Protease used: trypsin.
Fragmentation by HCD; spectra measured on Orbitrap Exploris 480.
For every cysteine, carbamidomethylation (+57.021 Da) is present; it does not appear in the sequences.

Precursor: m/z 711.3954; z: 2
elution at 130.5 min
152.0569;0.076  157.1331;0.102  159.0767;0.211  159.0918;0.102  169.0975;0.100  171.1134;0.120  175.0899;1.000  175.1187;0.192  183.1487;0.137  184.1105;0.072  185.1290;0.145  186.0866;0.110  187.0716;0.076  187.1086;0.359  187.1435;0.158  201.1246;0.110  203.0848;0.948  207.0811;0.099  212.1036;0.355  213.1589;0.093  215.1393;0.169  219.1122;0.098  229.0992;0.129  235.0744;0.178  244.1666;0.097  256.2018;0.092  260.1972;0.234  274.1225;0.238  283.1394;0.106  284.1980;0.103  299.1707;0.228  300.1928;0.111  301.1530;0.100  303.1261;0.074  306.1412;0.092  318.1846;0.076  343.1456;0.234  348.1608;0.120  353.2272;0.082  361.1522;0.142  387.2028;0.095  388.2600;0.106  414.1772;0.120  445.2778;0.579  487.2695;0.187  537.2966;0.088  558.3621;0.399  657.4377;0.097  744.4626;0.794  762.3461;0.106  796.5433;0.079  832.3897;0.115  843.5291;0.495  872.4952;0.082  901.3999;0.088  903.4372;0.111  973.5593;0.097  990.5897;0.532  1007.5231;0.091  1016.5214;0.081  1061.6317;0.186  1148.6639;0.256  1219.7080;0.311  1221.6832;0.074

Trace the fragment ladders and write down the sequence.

For the precursor at m/z 711.3954 in charge state 2+, the neutral mass is 1420.776 Da.

y ions in order from the C-terminus, measured from water plus a proton (19.018):
y2 260.1972: +241.1794 = a gap, perhaps K + L/I
y3 388.2600: +128.0628 = Q
y4 445.2778: +57.0178 = G
y5 558.3621: +113.0843 = L/I
y6 657.4377: +99.0756 = V
y7 744.4626: +87.0249 = S
y8 843.5291: +99.0665 = V
y9 990.5897: +147.0606 = F
y10 1061.6317: +71.0420 = A
y11 1148.6639: +87.0322 = S
y12 1219.7080: +71.0441 = A
Mass difference, last y ion to MH+: 202.08 = a gap, perhaps A + M, or D + S, or T + T

From a start of one proton (1.007), the b ions read from the N-terminal end:
b2 203.0848: +202.0775 = a gap, perhaps A + M, or D + S, or T + T
b3 274.1225: +71.0377 = A
b4 361.1522: +87.0297 = S

From these steps alone: <gap 202.0775>ASAFVSVLGQ<gap 241.1794>. L is written for L/I.

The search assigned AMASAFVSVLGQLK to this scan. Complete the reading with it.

AM accounts for the 202.0775 gap (calc. 202.078).
LK accounts for the 241.1794 gap (calc. 241.179).
Total: 1420.775 Da calculated, 1420.776 Da from the precursor.

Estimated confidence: 99%
Annotation:
internal-AS	159.08
internal-VS-H2O	169.10
internal-LG	171.11
a2	175.09
internal-GQ	186.09
internal-VS	187.11
b2	203.08
internal-VL	213.16
internal-AF	219.11
y2	260.20
b3	274.12
internal-LGQ	299.17
internal-SVL	300.19
b4-H2O	343.15
b4	361.15
y3	388.26
b5-H2O	414.18
y4	445.28
y5	558.36
y6	657.44
y7	744.46
y8	843.53
y9	990.59
b11-H2O	1016.52
y10	1061.63
y11	1148.66
y12	1219.71